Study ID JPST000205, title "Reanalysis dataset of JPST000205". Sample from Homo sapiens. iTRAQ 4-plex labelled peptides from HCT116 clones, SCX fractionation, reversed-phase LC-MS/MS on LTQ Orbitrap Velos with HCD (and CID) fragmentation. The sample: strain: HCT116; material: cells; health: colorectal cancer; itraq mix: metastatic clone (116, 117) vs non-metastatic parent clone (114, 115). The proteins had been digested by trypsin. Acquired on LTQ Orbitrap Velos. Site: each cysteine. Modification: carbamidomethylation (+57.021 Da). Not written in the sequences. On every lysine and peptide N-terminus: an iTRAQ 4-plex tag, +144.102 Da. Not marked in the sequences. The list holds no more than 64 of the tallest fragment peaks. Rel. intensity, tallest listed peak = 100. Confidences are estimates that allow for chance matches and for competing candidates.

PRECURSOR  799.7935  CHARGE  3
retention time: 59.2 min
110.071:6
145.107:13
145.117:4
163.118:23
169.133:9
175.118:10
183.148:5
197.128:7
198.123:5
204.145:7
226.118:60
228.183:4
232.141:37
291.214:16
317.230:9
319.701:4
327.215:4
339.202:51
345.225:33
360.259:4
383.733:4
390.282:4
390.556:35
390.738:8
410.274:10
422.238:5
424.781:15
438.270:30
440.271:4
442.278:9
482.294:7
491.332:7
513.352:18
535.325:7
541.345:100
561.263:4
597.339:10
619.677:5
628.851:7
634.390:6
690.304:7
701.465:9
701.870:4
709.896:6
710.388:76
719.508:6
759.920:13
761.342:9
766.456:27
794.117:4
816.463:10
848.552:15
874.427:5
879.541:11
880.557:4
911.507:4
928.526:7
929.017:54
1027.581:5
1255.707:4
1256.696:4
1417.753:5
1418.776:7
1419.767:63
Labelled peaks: {"cleaved tag": 145.107, "int PV-28": 169.133, "y1": 175.118, "int PV": 197.128, "int PQ-28": 198.123, "a1": 204.145, "int PQ": 226.118, "b1": 232.141, "a2": 317.230, "b2-18": 327.215, "int PQL": 339.202, "b2": 345.225, "y3^2": 360.259, "int PVPQ": 422.238, "y4^2": 424.781, "int VPQL": 438.270, "b3": 442.278, "y5^2": 482.294, "a4": 513.352, "int PVPQL": 535.325, "b4": 541.345, "y7^2": 597.339, "int PVPQLV": 634.390, "y9-17^2": 701.870, "y9^2": 710.388, "y3": 719.508, "y10^2": 759.920, "b6": 766.456, "precursor-17^3": 794.117, "y11^2": 816.463, "y4": 848.552, "b7": 879.541, "b7 13C": 880.557, "y13^2": 929.017, "b12-17": 1417.753, "b12-17 13C": 1418.776, "y9": 1419.767}
Plausible peptides:
1. SLPVPQLVPETEDEKKR: 99%
Modified residues: only the fixed ones
Chemical formula: C98[13C]9H181N26[15N]3O32
Calculated mass: 2396.3640 Da
Intensity explained: 78%
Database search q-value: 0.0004
From protein: Cytosolic acyl coenzyme A thioester hydrolase (ACOT7, O00154)
Location: 341-357
Species: Homo sapiens
Measured neutral mass: 2396.359 Da